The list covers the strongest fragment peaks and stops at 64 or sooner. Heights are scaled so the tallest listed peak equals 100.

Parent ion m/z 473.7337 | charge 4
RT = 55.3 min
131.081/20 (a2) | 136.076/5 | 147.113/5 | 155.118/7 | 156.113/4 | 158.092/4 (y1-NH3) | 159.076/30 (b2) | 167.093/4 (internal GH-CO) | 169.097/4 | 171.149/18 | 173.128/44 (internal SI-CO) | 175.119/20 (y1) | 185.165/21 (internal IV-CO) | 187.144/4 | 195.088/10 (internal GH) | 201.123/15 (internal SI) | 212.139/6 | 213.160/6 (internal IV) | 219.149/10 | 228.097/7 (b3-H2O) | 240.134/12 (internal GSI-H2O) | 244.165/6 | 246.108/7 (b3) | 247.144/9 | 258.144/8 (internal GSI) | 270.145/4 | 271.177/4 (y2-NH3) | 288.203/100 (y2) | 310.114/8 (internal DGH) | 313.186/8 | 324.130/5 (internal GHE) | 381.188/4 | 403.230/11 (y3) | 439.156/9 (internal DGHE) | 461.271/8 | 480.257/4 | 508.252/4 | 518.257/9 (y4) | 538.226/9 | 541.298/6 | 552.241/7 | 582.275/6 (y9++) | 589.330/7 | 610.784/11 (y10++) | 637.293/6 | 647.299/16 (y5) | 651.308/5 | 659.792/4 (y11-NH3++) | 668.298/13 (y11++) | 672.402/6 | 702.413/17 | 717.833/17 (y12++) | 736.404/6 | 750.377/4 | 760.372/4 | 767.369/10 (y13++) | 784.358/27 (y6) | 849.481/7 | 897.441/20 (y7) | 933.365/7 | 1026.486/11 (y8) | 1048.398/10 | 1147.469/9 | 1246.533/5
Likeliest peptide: TGSIVVDGHELHEDDLR
Confidence: confident
Competing matches: nothing close
Modified residues: none; Formula: C79H126N24O30; Error: -0.8 ppm; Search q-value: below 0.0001; Observed mass: 1890.906 Da

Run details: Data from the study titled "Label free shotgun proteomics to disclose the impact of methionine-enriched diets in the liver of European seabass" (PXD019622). Origin (species): Dicentrarchus labrax. Digest: trypsin. The spectra were recorded on Q Exactive.